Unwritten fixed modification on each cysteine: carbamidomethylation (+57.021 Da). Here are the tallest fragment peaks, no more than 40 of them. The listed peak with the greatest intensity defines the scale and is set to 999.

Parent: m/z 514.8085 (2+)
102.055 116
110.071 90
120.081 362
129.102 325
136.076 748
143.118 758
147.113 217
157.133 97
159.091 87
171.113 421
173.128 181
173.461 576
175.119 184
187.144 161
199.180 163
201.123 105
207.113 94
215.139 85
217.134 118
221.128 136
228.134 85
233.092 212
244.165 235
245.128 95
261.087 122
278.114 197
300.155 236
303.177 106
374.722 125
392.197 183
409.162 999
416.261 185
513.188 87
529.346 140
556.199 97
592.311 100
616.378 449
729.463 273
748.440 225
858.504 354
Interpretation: GIELSLLQR [firm]
Formula: C45H81N13O14; Bond coverage: 7 of 8; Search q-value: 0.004; Measured neutral mass: 1027.602 Da
Identified fragments:
102.055  immonium E
143.118  a2
171.113  b2
175.119  y1
300.155  b3
303.177  y2
416.261  y3
529.346  y4
616.378  y5
729.463  y6
858.504  y7

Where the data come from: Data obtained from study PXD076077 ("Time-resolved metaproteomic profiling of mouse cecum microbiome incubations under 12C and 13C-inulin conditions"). Protein digestion was performed with trypsin. Instrument used: Orbitrap Fusion. Fragmentation used: HCD.